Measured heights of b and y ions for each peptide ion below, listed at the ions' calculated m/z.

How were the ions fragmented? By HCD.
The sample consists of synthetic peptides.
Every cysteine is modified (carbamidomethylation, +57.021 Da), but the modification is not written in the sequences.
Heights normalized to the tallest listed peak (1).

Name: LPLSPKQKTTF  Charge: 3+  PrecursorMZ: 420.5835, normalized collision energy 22
• 936.5149:0.01 y8
• 849.4828:0.02 y7
• 624.3351:0.01 y5
• 573.8295:1.00 y10^2
• 525.3031:0.17 y9^2
• 468.7611:0.05 y8^2
• 425.2451:0.04 y7^2
• 267.1339:0.01 y2
• 211.1441:0.04 b2
• 166.0863:0.07 y1

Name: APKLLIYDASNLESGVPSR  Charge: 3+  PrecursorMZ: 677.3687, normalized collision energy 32
• 1299.7307:0.01 b12
• 1231.5913:0.02 y12
• 1186.6466:0.07 b11
• 1116.5643:0.02 y11
• 1072.6038:0.05 b10
• 1045.5272:0.06 y10
• 985.5717:0.06 b9
• 958.4952:0.09 y9
• 914.5346:0.10 b8
• 844.4523:0.18 y8
• 799.5076:0.07 b7
• 731.3682:0.76 y7
• 650.3690:0.02 b12^2
• 636.4443:0.24 b6
• 602.3256:1.00 y6
• 593.8270:0.02 b11^2
• 536.8055:0.01 b10^2
• 523.3602:0.16 b5
• 515.2936:0.36 y5
• 493.2895:0.02 b9^2
• 458.2722:0.10 y4
• 457.7709:0.07 b8^2
• 410.2762:0.09 b4
• 359.2037:0.60 y3
• 297.1921:0.05 b3
• 262.1510:0.03 y2
• 180.1055:0.03 y3^2
• 175.1190:0.08 y1
• 169.0972:0.03 b2

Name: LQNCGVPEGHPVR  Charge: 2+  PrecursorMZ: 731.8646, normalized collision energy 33
• 1221.5793:0.29 y11
• 1107.5364:0.12 y10
• 1092.4891:0.03 b10
• 947.5057:0.21 y9
• 890.4843:0.05 y8
• 791.4158:1.00 y7
• 694.3631:0.02 y6
• 672.3134:0.03 b6
• 611.2933:0.03 y11^2
• 573.2449:0.02 b5
• 565.3205:0.12 y5
• 508.2990:0.02 y4
• 396.2116:0.03 y7^2
• 371.2401:0.17 y3
• 356.1928:0.05 b3
• 242.1499:0.16 b2
• 175.1190:0.10 y1

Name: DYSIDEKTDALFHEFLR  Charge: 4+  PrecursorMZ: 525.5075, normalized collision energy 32
• 1248.6372:0.07 y10
• 1147.5895:0.06 y9
• 1032.5625:0.04 y8
• 961.5254:0.04 y7
• 848.4413:0.23 y6
• 810.9045:0.46 y13^2
• 753.3910:0.12 y12^2
• 701.3729:0.33 y5
• 688.8697:0.20 y11^2
• 624.8222:0.30 y10^2
• 607.6441:1.00 y15^3
• 578.6334:0.23 y14^3
• 574.2984:0.08 y9^2
• 564.3140:0.32 y4
• 540.9387:0.41 y13^3
• 516.7849:0.22 y8^2
• 502.5964:0.11 y12^3
• 481.2664:0.05 y7^2
• 459.5822:0.05 y11^3
• 435.2714:0.16 y3
• 424.7243:0.16 y6^2
• 366.1296:0.05 b3
• 351.1901:0.36 y5^2
• 288.2030:0.04 y2
• 279.0975:0.18 b2
• 175.1190:0.09 y1